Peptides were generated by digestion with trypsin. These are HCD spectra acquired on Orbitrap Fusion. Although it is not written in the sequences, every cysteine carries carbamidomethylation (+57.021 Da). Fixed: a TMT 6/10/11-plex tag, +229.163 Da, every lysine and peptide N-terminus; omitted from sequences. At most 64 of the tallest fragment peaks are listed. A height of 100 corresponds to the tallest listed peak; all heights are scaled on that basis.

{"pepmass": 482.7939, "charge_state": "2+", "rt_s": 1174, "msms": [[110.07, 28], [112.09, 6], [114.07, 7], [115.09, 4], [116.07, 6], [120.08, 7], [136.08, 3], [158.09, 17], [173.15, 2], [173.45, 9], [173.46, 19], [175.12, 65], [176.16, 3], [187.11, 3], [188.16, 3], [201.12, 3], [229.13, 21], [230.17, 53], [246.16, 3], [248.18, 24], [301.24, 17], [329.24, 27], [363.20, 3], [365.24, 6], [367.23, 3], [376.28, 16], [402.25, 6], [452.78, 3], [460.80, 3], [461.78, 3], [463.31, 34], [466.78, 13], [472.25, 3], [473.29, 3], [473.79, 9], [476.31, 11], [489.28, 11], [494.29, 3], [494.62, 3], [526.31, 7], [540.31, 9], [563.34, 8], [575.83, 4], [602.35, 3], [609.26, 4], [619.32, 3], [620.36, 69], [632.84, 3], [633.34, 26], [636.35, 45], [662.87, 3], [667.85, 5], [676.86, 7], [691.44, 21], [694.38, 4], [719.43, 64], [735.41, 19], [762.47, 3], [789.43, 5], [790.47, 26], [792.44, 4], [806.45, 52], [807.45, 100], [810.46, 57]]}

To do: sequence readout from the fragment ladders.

In neutral form, the 2+ precursor at m/z 482.7939 has a mass of 963.573 Da.

From a start of water plus a proton (19.018), the y ions read from the C-terminal end:
y1 175.12: +156.10 = R
y2 246.16: +71.04 = A
y 402.25: +156.09 = a mass that would fit R, or G + V
y 489.28: +87.03 = S
y 636.35: +147.07 = F
Last y ion to MH+: 328.23 = V with the terminal +229.16

Series: b; read from: N-terminus; start: a proton (1.007):
b1 329.24: +328.23 = V with the terminal +229.16
b2 476.31: +147.07 = F
b3 563.34: +87.03 = S
b4 620.36: +57.02 = G
b5 719.43: +99.07 = V
b6 790.47: +71.04 = A
From the end of the b ladder to the whole peptide (MH+, less water): 156.10 = R

Match = VFSGVAR, mass (calc.) = 963.570 Da.

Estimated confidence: almost certain, 99%
What each peak is:
175.12 y1
246.16 y2
402.25 y4
489.28 y5
636.35 y6
329.24 b1
476.31 b2
563.34 b3
620.36 b4
719.43 b5
790.47 b6
158.09 y1-NH3
229.13 y2-NH3
472.25 y5-NH3
619.32 y6-NH3
602.35 b4-H2O
301.24 a1
691.44 a5
762.47 a6
473.79 precursor-H2O(2+)
112.09 imm(R-NH3)
120.08 imm(F)
230.17 intact tag